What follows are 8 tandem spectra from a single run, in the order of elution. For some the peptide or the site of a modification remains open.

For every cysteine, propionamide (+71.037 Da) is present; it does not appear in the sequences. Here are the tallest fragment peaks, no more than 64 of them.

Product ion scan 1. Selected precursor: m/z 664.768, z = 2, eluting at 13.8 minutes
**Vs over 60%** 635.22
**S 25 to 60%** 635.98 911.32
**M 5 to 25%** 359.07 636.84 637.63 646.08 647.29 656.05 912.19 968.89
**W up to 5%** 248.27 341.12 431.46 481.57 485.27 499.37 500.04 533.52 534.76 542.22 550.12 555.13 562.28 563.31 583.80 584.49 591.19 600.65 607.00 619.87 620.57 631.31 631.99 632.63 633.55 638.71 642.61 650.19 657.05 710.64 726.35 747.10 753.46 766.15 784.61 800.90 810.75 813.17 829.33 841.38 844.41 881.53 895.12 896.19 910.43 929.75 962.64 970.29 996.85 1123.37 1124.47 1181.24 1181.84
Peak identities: no assignments
Suggested sequence: none found
Observed mass: 1327.521 Da

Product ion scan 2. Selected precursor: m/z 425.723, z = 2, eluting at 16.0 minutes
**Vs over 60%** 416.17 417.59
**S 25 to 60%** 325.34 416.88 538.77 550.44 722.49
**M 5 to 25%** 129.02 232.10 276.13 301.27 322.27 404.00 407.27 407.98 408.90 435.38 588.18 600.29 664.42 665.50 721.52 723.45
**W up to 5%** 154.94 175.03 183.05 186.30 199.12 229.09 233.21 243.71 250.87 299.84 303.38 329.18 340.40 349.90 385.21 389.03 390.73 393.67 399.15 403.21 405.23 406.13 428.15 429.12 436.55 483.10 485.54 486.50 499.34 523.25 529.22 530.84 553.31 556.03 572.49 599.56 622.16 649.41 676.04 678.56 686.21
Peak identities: no assignments
Suggested sequence: unidentified
Observed mass: 849.431 Da

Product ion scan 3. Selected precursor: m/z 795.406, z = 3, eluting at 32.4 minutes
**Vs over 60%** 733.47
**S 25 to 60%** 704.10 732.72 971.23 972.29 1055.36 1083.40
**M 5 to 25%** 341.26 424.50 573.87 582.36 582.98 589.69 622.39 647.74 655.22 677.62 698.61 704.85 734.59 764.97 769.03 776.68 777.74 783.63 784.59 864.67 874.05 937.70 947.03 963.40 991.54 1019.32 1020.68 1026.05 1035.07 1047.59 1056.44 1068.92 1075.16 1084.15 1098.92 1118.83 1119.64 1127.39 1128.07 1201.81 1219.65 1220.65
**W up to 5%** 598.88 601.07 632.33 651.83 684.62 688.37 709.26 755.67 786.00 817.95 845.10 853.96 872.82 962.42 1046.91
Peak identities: no assignments
Suggested sequence: not identified
Observed mass: 2383.196 Da

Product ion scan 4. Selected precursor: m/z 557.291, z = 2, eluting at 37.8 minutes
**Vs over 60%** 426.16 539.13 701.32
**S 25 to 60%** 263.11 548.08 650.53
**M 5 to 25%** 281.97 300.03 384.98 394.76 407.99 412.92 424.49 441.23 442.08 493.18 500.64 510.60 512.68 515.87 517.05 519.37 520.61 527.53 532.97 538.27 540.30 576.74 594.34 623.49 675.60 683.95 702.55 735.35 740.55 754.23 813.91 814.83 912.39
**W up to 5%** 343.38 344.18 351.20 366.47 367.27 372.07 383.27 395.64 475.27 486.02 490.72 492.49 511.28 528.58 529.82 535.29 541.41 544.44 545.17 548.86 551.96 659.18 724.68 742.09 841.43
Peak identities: no assignments
Suggested sequence: no reliable match
Observed mass: 1112.567 Da

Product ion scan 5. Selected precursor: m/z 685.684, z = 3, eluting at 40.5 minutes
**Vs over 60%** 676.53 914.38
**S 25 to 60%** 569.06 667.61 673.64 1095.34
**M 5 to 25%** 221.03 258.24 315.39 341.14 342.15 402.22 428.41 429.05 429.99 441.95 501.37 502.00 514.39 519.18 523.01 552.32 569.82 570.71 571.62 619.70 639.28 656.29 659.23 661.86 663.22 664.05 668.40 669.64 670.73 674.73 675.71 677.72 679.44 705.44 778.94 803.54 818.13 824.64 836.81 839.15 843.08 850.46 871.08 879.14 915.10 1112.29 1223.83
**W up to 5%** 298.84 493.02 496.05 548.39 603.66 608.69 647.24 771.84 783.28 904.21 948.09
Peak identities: no assignments
Suggested sequence: unassigned
Observed mass: 2054.030 Da

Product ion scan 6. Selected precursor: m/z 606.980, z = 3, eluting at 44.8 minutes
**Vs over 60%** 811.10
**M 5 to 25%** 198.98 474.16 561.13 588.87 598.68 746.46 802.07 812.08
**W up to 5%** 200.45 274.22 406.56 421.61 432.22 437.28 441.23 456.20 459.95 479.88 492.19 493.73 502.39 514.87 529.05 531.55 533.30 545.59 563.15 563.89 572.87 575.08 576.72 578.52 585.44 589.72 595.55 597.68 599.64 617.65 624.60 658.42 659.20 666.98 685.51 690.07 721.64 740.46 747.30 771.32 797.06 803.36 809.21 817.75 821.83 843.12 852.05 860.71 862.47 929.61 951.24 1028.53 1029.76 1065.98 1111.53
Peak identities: no assignments
Suggested sequence: no peptide assigned
Observed mass: 1817.918 Da

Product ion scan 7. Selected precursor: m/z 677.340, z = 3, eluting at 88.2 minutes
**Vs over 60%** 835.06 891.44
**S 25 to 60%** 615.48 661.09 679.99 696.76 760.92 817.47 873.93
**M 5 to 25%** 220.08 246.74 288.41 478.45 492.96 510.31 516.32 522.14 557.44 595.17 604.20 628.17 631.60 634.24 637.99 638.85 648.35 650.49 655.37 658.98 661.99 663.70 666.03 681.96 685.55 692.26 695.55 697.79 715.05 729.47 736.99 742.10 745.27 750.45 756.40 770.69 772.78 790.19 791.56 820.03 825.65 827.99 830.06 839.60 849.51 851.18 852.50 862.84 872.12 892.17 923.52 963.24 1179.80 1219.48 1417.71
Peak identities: 510.31 is b5, 648.35 is b7-H2O or y18+++, 679.99 is b14++, 745.27 is b15++, 760.92 is y14++, 817.47 is y15++, 835.06 is y6, 873.93 is y16++, 923.52 is y17++, 963.24 is y7 or y18-H2O++
Suggested sequence: SPVILGVSEGAGKYMCGYK (98%)
Chemical formula: C90H144N22O27S2
Observed mass: 2028.998 Da

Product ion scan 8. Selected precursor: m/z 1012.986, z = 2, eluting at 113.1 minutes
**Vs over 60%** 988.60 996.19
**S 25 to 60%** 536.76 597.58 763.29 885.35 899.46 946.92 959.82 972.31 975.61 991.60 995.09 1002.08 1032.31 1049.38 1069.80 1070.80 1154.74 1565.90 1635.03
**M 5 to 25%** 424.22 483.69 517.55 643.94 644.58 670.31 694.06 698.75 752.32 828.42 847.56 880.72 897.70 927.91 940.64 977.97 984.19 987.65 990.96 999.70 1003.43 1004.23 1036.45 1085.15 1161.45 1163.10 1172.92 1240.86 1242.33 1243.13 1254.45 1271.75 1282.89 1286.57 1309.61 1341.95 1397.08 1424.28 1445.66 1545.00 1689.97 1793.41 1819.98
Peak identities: no assignments
Suggested sequence: none found
Observed mass: 2023.957 Da

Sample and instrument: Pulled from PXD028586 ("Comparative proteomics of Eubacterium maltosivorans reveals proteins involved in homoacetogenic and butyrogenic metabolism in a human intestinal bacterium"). Organism: Eubacterium maltosivorans. Cells harvested at late exponential phase; in-stage-tip preparation with DTT reduction, acrylamide alkylation, on-tip trypsin digestion on C18 membranes; nanoLC-MS/MS on an LTQ-Orbitrap XL. The sample: material: cells; time: late exponential phase. Digestion: trypsin. Fragmentation was carried out by CID. Fragment tolerance: 0.5 m/z.